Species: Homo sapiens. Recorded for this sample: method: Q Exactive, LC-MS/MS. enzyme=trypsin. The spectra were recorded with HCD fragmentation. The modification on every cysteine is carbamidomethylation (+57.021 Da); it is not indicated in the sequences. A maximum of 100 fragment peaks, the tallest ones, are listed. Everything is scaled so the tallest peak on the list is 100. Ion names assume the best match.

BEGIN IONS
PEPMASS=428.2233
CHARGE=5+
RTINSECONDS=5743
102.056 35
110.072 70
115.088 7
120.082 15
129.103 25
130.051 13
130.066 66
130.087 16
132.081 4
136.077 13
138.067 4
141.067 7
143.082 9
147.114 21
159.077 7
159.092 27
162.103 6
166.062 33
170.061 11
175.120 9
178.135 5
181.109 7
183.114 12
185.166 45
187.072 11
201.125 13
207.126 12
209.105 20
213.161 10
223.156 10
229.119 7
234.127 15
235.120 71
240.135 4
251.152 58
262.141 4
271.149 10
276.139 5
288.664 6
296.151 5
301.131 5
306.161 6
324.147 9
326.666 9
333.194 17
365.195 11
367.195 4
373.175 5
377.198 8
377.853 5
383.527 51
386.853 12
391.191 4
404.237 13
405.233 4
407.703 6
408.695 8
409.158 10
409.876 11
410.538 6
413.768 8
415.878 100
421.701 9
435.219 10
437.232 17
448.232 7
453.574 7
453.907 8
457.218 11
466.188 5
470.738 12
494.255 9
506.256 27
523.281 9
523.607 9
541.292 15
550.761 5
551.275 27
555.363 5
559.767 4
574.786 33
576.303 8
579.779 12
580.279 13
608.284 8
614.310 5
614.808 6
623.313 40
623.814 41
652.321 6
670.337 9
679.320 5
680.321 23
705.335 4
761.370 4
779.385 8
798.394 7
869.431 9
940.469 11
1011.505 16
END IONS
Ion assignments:
y1: 147.11
y2: 333.19
y4: 541.29
y4²⁺: 271.15
y5: 670.34
y6: 798.39
y7: 869.43
y7²⁺: 435.22
y8: 940.47
y8²⁺: 470.74
y9: 1011.51
y9²⁺: 506.26
y10²⁺: 574.79
y10³⁺: 383.53
y11²⁺: 623.31
y11³⁺: 415.88
y12³⁺: 453.57
b2: 251.15
b3: 437.23
b4: 494.26
b5: 551.28
b5²⁺: 276.14
b6: 680.32
b7: 779.39
y1-H2O: 129.10
y1-NH3: 130.09
y4-H2O: 523.28
y5-H2O: 652.32
y5-H2O²⁺: 326.67
y6-NH3²⁺: 391.19
y11-H2O²⁺: 614.31
b7-H2O: 761.37
a2: 223.16
AA-CO internal: 115.09
AA internal: 143.08
GE-CO internal: 159.08
HA-CO internal: 181.11
VI-CO internal: 185.17
GE internal: 187.07
EV-CO internal: 201.13
PH-CO internal: 207.13
HA internal: 209.11
VI internal: 213.16
EV internal: 229.12
PH internal: 235.12
HW-CO internal: 296.15
WGG internal: 301.13
HW internal: 324.15
PHAA internal: 377.20
PHAAA internal: 448.23
immonium E: 102.06
immonium H: 110.07
immonium W: 159.09
y12³⁺ isotope: 453.91
y11-H2O²⁺ isotope: 614.81
y11²⁺ isotope: 623.81
Top hit: LHWGGEVIPHAAAQEHAWK, probability 99%
Modified residues: none
Theoretical neutral mass: 2136.0653 Da
Explained intensity: 71%
Backbone bonds with an ion: 16 of 18
Species: Homo sapiens